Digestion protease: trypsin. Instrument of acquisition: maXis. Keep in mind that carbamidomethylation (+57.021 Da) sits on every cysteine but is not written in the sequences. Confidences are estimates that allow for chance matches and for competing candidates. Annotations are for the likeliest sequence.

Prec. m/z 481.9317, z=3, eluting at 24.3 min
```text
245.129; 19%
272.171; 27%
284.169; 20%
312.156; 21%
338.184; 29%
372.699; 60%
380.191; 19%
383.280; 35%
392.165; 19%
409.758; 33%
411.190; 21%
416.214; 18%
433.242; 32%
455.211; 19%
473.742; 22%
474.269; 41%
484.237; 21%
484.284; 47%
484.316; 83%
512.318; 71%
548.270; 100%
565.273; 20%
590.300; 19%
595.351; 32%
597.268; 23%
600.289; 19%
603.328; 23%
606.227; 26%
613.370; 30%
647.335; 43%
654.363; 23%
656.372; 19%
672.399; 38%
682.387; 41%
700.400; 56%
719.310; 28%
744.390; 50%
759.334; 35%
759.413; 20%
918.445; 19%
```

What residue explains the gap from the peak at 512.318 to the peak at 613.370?
Peak-to-peak difference 101.052; matches threonine (T), residue mass 101.048.

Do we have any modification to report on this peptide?
Negative.

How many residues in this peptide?
Length: 13 residues.

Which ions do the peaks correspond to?
548.270: y5+ | 512.318: b4+ | 372.699: y7++ | 700.400: b6+ | 744.390: y7+ | 647.335: y6+ | 682.387: b6-H2O+ | 383.280: b3+ | 595.351: b5-H2O+ | 433.242: y4+ | 613.370: b5+ | 312.156: int. PVD | 416.214: y8++

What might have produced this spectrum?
{"RLLETSPVDSQAK": 0.99}

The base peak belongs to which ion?
m/z 548.270 represents y5+, namely the last 5 residues (DSQAK), charge 1+.